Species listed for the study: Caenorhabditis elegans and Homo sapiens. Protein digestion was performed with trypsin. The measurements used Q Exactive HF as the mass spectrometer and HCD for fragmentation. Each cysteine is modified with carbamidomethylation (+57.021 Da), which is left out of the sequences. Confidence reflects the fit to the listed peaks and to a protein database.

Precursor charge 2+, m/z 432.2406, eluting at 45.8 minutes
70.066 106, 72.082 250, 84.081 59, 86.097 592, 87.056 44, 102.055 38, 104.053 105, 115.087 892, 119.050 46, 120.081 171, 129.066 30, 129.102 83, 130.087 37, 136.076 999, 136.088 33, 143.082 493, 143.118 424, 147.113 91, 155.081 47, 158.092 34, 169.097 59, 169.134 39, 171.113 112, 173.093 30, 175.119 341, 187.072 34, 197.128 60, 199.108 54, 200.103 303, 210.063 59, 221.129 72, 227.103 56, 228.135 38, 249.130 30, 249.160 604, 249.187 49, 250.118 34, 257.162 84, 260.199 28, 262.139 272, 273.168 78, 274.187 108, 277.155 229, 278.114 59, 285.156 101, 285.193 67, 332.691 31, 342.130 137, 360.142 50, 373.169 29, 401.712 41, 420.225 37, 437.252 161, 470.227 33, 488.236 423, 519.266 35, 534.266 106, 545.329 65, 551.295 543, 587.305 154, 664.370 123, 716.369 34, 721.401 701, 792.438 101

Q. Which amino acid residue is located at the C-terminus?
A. R = arginine.

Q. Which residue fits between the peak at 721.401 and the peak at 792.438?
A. The distance between the peaks is 71.037, which fits the residue mass of alanine (A), 71.037.

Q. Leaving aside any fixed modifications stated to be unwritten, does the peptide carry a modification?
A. No, there is none to report.

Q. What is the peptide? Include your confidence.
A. AAGLNYVR
Certainty: 99%
Lower-ranked matches: none in contention

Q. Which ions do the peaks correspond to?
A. 72.082 [imm(V)], 86.097 [imm(L/I)], 87.056 [imm(N)], 115.087 [a2], 129.066 [internal-AG], 136.076 [imm(Y)], 143.082 [b2], 143.118 [internal-GL-CO], 158.092 [y1-NH3], 171.113 [internal-GL], 175.119 [y1], 200.103 [b3], 228.135 [internal-LN], 250.118 [internal-NY-CO], 257.162 [y2-NH3], 274.187 [y2], 278.114 [internal-NY], 285.156 [internal-GLN], 332.691 [y5^2], 420.225 [y3-NH3], 437.252 [y3], 534.266 [y4-NH3], 551.295 [y4], 721.401 [y6], 792.438 [y7]